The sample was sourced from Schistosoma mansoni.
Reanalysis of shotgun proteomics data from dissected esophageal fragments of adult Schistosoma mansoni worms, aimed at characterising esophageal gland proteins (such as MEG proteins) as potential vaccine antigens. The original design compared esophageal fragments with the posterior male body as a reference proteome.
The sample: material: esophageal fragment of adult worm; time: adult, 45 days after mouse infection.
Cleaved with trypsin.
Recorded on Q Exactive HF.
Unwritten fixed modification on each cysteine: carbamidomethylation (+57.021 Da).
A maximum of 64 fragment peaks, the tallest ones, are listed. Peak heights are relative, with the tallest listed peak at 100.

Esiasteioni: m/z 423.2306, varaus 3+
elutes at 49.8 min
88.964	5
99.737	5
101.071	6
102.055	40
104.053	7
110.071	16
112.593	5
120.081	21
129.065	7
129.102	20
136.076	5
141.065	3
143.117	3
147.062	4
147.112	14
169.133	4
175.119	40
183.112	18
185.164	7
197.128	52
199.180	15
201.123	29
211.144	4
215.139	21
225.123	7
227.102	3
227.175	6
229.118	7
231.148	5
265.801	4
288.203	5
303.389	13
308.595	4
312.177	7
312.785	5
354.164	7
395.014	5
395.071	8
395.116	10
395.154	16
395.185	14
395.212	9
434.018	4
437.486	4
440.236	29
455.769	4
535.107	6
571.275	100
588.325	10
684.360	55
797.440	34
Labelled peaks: 175.119 [y1+] | 312.177 [y2+] | 440.236 [y3+] | 571.275 [y4+] | 684.360 [y5+] | 797.440 [y6+] | 225.123 [b2-H2O+] | 354.164 [b3-H2O+] | 102.055 [a1+] | 215.139 [a2+] | 199.180 [int. LL-CO] | 201.123 [int. EV-CO] | 227.175 [int. LL] | 229.118 [int. EV] | 101.071 [imm Q] | 104.053 [imm M] | 110.071 [imm H]
Candidate sequences:
  ELEVLLMQHR | firm, 99%
Calculated monoisotopic mass: 1266.6754 Da | Matched intensity: 58% | Bonds covered: 6 of 9 | Observed mass: 1266.670 Da